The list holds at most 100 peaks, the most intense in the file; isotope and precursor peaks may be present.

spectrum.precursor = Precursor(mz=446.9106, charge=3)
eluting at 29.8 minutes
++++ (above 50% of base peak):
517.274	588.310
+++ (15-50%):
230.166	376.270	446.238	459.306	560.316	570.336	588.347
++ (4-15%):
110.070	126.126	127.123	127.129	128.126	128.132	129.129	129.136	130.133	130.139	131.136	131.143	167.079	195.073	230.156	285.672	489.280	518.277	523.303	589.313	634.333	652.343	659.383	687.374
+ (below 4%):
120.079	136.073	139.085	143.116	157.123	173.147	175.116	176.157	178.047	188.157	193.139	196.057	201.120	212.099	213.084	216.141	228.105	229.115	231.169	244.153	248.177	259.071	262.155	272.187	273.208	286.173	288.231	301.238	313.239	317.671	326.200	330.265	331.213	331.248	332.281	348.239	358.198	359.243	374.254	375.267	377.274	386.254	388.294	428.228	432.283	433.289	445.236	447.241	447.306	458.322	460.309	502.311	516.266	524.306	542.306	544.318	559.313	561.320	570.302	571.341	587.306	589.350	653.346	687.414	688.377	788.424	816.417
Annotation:
  376.270 y1
  523.303 y2
  262.155 y2^2
  652.343 y3
  331.213 b1
  517.274 b3
  588.310 b4
  687.374 b5
  816.417 b6
  359.243 y1-17
  459.306 y2-64
  230.156 y2-64^2
  588.347 y3-64
  634.333 y3-18
  317.671 y3-18^2
  687.414 y4-64
  428.228 b2-18
  570.302 b4-18
  489.280 a3
  560.316 a4
  659.383 a5
  788.424 a6
  201.120 internal VE-28
  229.115 internal VE
  230.166 intact tag
  126.126 reporter
  127.123 reporter
  127.129 reporter
  128.126 reporter
  128.132 reporter
  129.129 reporter
  129.136 reporter
  130.133 reporter
  130.139 reporter
  131.136 reporter
  131.143 reporter
  231.169 intact tag M+1
  377.274 y1 M+1
  460.309 y2-64 M+1
  518.277 b3 M+1
  524.306 y2 M+1
  561.320 a4 M+1
  589.313 b4 M+1
  589.350 y3-64 M+1
  653.346 y3 M+1
  688.377 b5 M+1
Leading candidate: (tmt)-TDAAVEM(ox)K(tmt) [almost certain, 99%]
Formula: C51[13C]8H101N11[15N]2O19S
Calculated monoisotopic mass: 1337.7266 Da
Bond coverage: 6 of 7
Protein's organism: Mus musculus
Observed mass: 1337.710 Da
Order taken from the database: D2-A3

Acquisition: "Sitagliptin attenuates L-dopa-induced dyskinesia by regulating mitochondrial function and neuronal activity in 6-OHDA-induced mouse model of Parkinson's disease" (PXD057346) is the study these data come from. organism=Mus musculus. Recorded for this sample: run type: fraction series; material: striatum; mixed conditions: vehicle + L-dopa and sitagliptin + L-dopa; fraction: fraction 01. Digestion of the proteins employed trypsin. Instrument: Orbitrap Exploris 240; fragmentation: HCD.